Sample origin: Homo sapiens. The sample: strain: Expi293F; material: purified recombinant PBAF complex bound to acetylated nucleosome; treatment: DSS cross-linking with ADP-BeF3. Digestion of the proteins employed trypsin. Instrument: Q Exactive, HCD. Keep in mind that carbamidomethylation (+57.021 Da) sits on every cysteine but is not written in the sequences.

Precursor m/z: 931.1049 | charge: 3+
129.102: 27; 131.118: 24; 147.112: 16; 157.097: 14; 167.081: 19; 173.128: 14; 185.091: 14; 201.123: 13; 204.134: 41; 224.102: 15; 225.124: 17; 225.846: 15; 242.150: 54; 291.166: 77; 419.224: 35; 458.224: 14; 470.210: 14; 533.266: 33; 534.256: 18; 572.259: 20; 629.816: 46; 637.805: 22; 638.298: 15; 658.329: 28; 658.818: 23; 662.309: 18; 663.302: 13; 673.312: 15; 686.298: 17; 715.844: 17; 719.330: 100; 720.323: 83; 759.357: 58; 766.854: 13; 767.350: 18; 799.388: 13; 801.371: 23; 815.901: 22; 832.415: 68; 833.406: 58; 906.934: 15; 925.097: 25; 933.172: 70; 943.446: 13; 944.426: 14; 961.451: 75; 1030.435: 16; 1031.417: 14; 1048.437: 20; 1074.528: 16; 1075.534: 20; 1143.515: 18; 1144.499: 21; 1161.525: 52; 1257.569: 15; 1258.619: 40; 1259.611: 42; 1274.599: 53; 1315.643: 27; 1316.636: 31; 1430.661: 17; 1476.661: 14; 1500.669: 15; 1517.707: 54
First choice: IQSETNQCSLISN[Deamidated]GPSLELGENGASGK
Confidence: 95%
Close rivals: none in contention
Chemical formula: C113H187N33O47S
Precursor error: -1.8 ppm
Matched intensity: 73%
Protein's organism: Homo sapiens
Measured neutral mass: 2790.293 Da
Stretches of unproven order: I1-Q2, S3-E4, T5-N6, C8-S9, P15-S16, G23-A24
Identified fragments:
129.102: 27 (y1-H2O); 131.118: 24 (?); 147.112: 16 (y1); 157.097: 14 (int PS-CO); 167.081: 19 (int PS-H2O); 173.128: 14 (int SL-CO); 185.091: 14 (int PS); 201.123: 13 (int SL); 204.134: 41 (y2); 224.102: 15 (?); 225.124: 17 (b2-NH3); 225.846: 15 (?); 242.150: 54 (b2); 291.166: 77 (y3); 419.224: 35 (y5); 458.224: 14 (b4); 470.210: 14 (?); 533.266: 33 (y6); 534.256: 18 (?); 572.259: 20 (?); 629.816: 46 (y13(2+)); 637.805: 22 (?); 638.298: 15 (?); 658.329: 28 (y14(2+)); 658.818: 23 (?); 662.309: 18 (y7); 663.302: 13 (?); 673.312: 15 (b6); 686.298: 17 (?); 715.844: 17 (y15(2+)); 719.330: 100 (y8); 720.323: 83 (?); 759.357: 58 (y16(2+)); 766.854: 13 (?); 767.350: 18 (?); 799.388: 13 (?); 801.371: 23 (b7); 815.901: 22 (y17(2+)); 832.415: 68 (y9); 833.406: 58 (?); 906.934: 15 (?); 925.097: 25 (parent-H2O(3+)); 933.172: 70 (?); 943.446: 13 (y10-H2O); 944.426: 14 (y10-NH3); 961.451: 75 (y10); 1030.435: 16 (b9-H2O); 1031.417: 14 (b9-NH3); 1048.437: 20 (b9); 1074.528: 16 (y11); 1075.534: 20 (y11 13C); 1143.515: 18 (b10-H2O); 1144.499: 21 (b10-NH3); 1161.525: 52 (b10); 1257.569: 15 (b11-NH3); 1258.619: 40 (y13); 1259.611: 42 (?); 1274.599: 53 (b11); 1315.643: 27 (y14); 1316.636: 31 (y14 13C); 1430.661: 17 (y15); 1476.661: 14 (b13); 1500.669: 15 (y16-NH3); 1517.707: 54 (y16)